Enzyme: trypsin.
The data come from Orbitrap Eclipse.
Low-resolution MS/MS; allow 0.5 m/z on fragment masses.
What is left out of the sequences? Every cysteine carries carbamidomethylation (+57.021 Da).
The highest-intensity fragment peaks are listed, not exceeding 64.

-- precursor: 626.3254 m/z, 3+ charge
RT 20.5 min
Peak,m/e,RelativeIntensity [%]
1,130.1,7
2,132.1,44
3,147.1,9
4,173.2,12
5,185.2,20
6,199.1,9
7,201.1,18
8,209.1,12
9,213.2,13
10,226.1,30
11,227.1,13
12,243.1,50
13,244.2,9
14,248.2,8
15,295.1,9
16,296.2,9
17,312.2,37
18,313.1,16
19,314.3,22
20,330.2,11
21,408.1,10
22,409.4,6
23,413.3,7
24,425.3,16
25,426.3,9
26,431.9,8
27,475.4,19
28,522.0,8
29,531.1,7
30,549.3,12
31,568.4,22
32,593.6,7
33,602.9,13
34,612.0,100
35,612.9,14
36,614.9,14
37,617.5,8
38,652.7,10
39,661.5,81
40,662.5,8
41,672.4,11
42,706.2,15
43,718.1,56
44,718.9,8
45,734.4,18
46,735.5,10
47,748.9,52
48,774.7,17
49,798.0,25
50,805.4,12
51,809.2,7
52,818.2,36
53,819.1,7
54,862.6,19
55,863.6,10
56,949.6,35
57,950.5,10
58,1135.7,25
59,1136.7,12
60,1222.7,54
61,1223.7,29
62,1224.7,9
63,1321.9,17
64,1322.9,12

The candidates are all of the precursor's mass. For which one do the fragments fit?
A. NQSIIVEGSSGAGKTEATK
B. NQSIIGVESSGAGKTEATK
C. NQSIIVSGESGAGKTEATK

C, sequence NQSIIVSGESGAGKTEATK. b and y ions that find a matching peak: 18 for A, 17 for B and 20 for C.

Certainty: 99%
Ions assigned: {"y1": 147.1, "y2": 248.2, "y5": 549.3, "y7": 734.4, "y8": 805.4, "y9": 862.6, "y9²⁺": 431.9, "y10": 949.6, "y10²⁺": 475.4, "y12": 1135.7, "y12²⁺": 568.4, "y13": 1222.7, "y13²⁺": 612.0, "y14²⁺": 661.5, "y15²⁺": 718.1, "y16²⁺": 774.7, "y17²⁺": 818.2, "b2": 243.1, "b3": 330.2, "y1-NH3": 130.1, "y11-H2O²⁺": 531.1, "y13-H2O²⁺": 602.9, "y17-H2O²⁺": 809.2, "b2-NH3": 226.1, "b3-H2O": 312.2, "b4-H2O": 425.3, "y7 M+1": 735.5, "y9 M+1": 863.6, "y10 M+1": 950.5, "y12 M+1": 1136.7, "y13 M+1": 1223.7}